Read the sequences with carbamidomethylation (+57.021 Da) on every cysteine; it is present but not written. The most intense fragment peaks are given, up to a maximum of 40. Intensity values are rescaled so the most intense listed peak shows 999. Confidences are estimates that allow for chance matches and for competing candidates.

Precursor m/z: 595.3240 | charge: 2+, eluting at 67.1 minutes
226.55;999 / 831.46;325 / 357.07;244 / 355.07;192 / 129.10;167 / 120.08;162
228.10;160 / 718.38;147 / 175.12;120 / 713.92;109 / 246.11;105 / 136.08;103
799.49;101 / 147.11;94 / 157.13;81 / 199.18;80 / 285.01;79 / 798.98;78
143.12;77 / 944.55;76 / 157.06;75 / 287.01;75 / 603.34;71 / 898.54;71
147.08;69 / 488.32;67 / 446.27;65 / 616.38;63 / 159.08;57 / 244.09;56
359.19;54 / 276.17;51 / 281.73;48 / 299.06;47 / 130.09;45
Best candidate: SSALLDDLVTR
How sure: 99%
Calculated monoisotopic mass: 1188.6350 Da
Precursor mass error: -1.3 ppm
Intensity explained: 30%
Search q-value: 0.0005
Neutral mass: 1188.633 Da
Marked peaks: 147.08 is a2, 157.06 is b2-H2O, 175.12 is y1, 228.10 is b3-H2O, 246.11 is b3, 276.17 is y2, 359.19 is b4, 488.32 is y4, 603.34 is y5, 718.38 is y6, 831.46 is y7, 944.55 is y8

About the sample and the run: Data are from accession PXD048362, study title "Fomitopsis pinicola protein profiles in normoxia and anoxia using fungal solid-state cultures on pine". Species: Fomitopsis pinicola. Proteins were subjected to digestion with trypsin. The experiment used Orbitrap Exploris 480 as its mass spectrometer.